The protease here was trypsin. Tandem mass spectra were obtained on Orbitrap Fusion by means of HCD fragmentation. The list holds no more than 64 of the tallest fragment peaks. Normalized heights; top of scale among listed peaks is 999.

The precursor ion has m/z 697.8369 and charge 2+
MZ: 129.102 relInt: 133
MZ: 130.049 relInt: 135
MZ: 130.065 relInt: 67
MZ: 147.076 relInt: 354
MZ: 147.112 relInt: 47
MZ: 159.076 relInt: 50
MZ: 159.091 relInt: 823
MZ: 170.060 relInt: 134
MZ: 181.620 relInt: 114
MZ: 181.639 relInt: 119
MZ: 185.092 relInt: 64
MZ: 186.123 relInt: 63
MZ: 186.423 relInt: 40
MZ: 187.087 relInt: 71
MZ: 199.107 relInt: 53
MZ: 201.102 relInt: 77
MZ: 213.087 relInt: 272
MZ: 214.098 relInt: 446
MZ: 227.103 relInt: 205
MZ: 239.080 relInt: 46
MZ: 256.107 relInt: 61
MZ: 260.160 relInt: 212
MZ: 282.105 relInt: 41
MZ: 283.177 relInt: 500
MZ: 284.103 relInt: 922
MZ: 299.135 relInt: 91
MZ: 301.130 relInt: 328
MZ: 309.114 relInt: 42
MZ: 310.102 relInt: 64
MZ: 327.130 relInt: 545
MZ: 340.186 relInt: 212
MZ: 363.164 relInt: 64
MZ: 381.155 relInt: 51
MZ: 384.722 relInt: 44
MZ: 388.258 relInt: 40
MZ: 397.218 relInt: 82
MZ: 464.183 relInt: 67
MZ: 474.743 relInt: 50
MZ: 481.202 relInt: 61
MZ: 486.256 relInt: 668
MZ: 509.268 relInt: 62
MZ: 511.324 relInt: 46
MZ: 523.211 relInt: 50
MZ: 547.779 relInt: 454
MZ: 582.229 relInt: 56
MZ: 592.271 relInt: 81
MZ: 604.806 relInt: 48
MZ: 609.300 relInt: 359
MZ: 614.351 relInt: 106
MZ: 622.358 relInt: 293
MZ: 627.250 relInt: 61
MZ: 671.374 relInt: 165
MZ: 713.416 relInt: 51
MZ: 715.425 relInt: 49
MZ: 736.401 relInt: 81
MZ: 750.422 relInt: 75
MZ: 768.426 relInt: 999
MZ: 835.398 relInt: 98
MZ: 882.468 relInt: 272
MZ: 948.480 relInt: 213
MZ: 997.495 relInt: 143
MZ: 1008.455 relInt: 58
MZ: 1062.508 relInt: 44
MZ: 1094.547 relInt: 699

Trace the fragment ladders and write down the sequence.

The neutral mass is 1393.659 Da for the 2+ precursor at m/z 697.8369.

y series (read from the C-terminus; start 19.018, water plus a proton):
y1 147.076: +128.058 = Q
y2 260.160: +113.084 = L/I
y4 486.256: +226.096 = a mass that would fit E + P
y5 614.351: +128.095 = K
y6 671.374: +57.023 = G
y7 768.426: +97.052 = P
y8 882.468: +114.042 = N
y9 997.495: +115.027 = D
y10 1094.547: +97.052 = P
From the last y ion to the whole peptide (MH+): 300.12 = a mass that would fit H + Y, or N + W

b ions, from the N-terminus, starting at a proton (1.007):
b2 301.130: +300.123 = a mass that would fit H + Y, or N + W
b? 627.250: +326.120 = perhaps Y + Y

Together the steps give <300.123>PDNPGK<226.096>LQ, with each open stretch written as its mass. Each L may be isoleucine.

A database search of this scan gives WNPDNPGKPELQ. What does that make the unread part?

Gap 300.123 -> WN (300.122)
Gap 226.096 -> PE (226.095)
Its calculated mass is 1393.663 Da, and the precursor gives 1393.659.

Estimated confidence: 0.99
Assignments: y1 +Q at 147.076, y2 +L at 260.160, y4 +PE at 486.256, y5 +K at 614.351, y6 +G at 671.374, y7 +P at 768.426, y8 +N at 882.468, y9 +D at 997.495, y10 +P at 1094.547, y10^2+ at 547.779, y11^2+ +N at 604.806, b2 +WN at 301.130, b5 +PDN at 627.250, y1-NH3 at 130.049, y7-H2O at 750.422, b2-NH3 at 284.103, b3-NH3 at 381.155, internal PD-CO at 185.092, internal GK at 186.123, internal PE-CO at 199.107, internal PD at 213.087, internal PE at 227.103, internal PGK at 283.177, internal NPD at 327.130, internal PEL at 340.186, internal NPGK at 397.218, internal PDNPG at 481.202, internal PDNPGK at 609.300, internal PGKPEL at 622.358, Imm-W at 159.091